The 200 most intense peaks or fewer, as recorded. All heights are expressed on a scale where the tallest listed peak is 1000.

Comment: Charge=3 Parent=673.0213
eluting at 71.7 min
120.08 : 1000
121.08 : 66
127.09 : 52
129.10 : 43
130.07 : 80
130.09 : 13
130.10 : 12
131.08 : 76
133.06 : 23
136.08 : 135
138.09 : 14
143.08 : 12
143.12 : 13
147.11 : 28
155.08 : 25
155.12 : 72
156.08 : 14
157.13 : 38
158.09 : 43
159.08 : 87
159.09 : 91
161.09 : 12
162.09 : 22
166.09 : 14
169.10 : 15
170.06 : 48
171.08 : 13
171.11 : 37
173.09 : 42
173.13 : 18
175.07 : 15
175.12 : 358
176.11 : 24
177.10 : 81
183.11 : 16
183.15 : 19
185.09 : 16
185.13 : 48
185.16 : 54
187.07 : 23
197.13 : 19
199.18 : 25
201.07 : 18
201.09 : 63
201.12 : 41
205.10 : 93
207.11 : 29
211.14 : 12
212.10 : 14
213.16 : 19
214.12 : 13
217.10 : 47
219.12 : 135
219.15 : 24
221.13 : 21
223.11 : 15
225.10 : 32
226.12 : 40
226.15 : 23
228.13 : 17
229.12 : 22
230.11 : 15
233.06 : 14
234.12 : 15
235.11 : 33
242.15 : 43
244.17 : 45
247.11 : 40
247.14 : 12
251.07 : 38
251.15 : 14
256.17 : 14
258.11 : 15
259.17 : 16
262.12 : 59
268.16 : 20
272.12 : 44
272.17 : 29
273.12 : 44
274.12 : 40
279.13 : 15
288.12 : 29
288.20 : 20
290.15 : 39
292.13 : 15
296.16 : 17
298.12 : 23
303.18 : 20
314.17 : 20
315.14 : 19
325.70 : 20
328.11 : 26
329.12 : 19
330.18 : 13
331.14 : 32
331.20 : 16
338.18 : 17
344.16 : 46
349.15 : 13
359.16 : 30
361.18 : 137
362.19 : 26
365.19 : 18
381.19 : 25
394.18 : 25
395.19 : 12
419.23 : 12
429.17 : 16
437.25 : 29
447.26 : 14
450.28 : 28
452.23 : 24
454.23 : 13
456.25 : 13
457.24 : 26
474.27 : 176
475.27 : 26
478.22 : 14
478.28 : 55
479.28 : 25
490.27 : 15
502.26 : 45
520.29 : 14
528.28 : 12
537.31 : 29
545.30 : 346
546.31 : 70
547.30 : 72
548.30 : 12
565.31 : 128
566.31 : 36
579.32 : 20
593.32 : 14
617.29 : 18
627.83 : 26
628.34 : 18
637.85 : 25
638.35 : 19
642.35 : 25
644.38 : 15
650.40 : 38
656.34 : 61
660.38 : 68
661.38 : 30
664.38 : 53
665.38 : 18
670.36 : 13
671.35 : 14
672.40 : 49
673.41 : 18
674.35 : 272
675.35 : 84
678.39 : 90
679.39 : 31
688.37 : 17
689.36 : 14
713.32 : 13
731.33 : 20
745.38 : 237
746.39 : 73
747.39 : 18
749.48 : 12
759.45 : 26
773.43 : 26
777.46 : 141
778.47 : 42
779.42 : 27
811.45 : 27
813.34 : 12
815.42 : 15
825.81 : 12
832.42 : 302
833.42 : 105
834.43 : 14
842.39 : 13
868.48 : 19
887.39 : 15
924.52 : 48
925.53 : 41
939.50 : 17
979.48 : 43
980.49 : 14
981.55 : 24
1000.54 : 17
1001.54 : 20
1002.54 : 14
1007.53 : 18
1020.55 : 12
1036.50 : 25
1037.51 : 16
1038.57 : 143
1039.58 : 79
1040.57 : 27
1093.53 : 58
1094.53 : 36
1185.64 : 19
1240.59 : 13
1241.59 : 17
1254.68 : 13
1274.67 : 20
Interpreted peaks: 175.12 -> y1 +R | 290.15 -> y2 +D | 361.18 -> y3 +A | 474.27 -> y4 +L | 545.30 -> y5 +A | 745.38 -> y7 +AE | 832.42 -> y8 +S | 979.48 -> y9 +F | 1036.50 -> y10 +G | 1093.53 -> y11 +G | 1240.59 -> y12 +F | 171.11 -> b2 +IG | 242.15 -> b3 +A | 478.28 -> b5 +VH | 565.31 -> b6 +S | 678.39 -> b7 +I | 777.46 -> b8 +V | 924.52 -> b9 +F | 981.55 -> b10 +G | 1038.57 -> b11 +G | 1185.64 -> b12 +F | 593.32 -> b12(2+) | 158.09 -> y1-NH3 | 273.12 -> y2-NH3 | 344.16 -> y3-NH3 | 457.24 -> y4-NH3 | 528.28 -> y5-NH3 | 656.34 -> y6-H2O | 547.30 -> b6-H2O | 660.38 -> b7-H2O | 759.45 -> b8-H2O | 1020.55 -> b11-H2O | 627.83 -> b13-H2O(2+) | 143.12 -> a2 | 450.28 -> a5 | 537.31 -> a6 | 650.40 -> a7 | 131.08 -> int SA-CO | 157.13 -> int AL-CO | 159.08 -> int SA | 173.09 -> int AE-CO | 173.13 -> int SI-CO | 177.10 -> int FG-CO | 183.11 -> int SI-H2O | 185.13 -> int AL | 185.16 -> int IV-CO | 187.07 -> int AD | 201.09 -> int AE | 201.12 -> int SI | 205.10 -> int FG | 207.11 -> int FS-CO | 213.16 -> int IV | 217.10 -> int FS-H2O | 219.15 -> int VF-CO | 225.10 -> int HS | 228.13 -> int GAV | 235.11 -> int FS | 247.14 -> int VF | 256.17 -> int ALA | 262.12 -> int FGG | 272.12 -> int AEA | 274.12 -> int GFS-H2O | 288.12 -> int SAE | 292.13 -> int GFS | 296.16 -> int EAL-H2O | 314.17 -> int EAL | 338.18 -> int HSI | 349.15 -> int GGFS | 359.16 -> int SAEA | 365.19 -> int GAVH | 437.25 -> int VHSI | 120.08 -> imm. F | 121.08 -> imm. F isotope | 362.19 -> y3 isotope | 475.27 -> y4 isotope | 479.28 -> b5 isotope | 546.31 -> y5 isotope | 548.30 -> b6-H2O isotope | 566.31 -> b6 isotope | 628.34 -> b13-H2O(2+) isotope | 661.38 -> b7-H2O isotope | 679.39 -> b7 isotope | 746.39 -> y7 isotope | 747.39 -> y7 2nd isotope | 778.47 -> b8 isotope | 833.42 -> y8 isotope | 925.53 -> b9 isotope | 980.49 -> y9 isotope | 1037.51 -> y10 isotope | 1039.58 -> b11 isotope | 1094.53 -> y11 isotope | 1241.59 -> y12 isotope
Candidate sequences: {"IGAVHSIVFGGFSAEALADR": "99%"}
Chemical formula: C91H141N25O27 | Error: -0.4 ppm | Explained intensity: 67% | Protein's organism: Salpingoeca rosetta | Measured neutral mass: 2016.042 Da | Stretches of unproven order: I1-G2, V4-H5, A14-E15

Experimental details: For digestion, trypsin was used.